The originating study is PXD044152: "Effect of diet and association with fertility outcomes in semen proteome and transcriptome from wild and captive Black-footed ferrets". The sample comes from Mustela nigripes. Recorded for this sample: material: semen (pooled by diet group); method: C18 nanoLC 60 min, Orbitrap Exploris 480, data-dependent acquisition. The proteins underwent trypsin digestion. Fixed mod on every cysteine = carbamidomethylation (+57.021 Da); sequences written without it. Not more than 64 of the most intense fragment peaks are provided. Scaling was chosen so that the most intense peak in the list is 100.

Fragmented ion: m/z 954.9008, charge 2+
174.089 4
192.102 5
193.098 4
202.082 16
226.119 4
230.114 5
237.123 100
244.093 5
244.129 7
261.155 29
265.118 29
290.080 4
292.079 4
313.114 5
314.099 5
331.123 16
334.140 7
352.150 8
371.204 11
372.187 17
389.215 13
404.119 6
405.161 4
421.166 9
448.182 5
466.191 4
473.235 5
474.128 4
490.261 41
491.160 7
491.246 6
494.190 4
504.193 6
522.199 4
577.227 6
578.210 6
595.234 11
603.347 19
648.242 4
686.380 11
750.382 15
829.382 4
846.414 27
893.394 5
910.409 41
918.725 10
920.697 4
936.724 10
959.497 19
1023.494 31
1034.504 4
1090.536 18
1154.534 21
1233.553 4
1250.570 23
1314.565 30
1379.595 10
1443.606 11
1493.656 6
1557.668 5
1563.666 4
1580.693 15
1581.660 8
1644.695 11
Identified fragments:
ion	m/z
y2	261.155
y3	389.215
y4	490.261
y5	603.347
y6	750.382
y7	910.409
y8	1023.494
y9	1154.534
y10	1314.565
y11	1443.606
y13	1644.695
b2	265.118
b3	352.150
b4	466.191
b5	595.234
y2-NH3	244.129
y3-H2O	371.204
y3-NH3	372.187
y4-NH3	473.235
y6-CH4SO	686.380
y7-CH4SO	846.414
y8-CH4SO	959.497
y9-CH4SO	1090.536
y10-CH4SO	1250.570
y12-CH4SO	1493.656
y13-CH4SO	1580.693
b3-H2O	334.140
b4-H2O	448.182
b5-H2O	577.227
b5-NH3	578.210
a2	237.123
internal-SN-CO	174.089
internal-SN	202.082
internal-TQ	230.114
internal-NE	244.093
internal-EC	290.080
internal-CM	292.079
internal-SNE-H2O	313.114
internal-SNE	331.123
internal-CML	405.161
internal-YSNE	494.190
Proposed peptide: TYSNECMLCM[Oxidation]LTQNK
Probability correct: 0.99
Mods: oxidation on M10
Calculated monoisotopic mass: 1907.7886 Da
Precursor mass error: -0.8 ppm
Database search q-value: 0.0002
Order not shown by the fragments: T1-Y2, N14-K15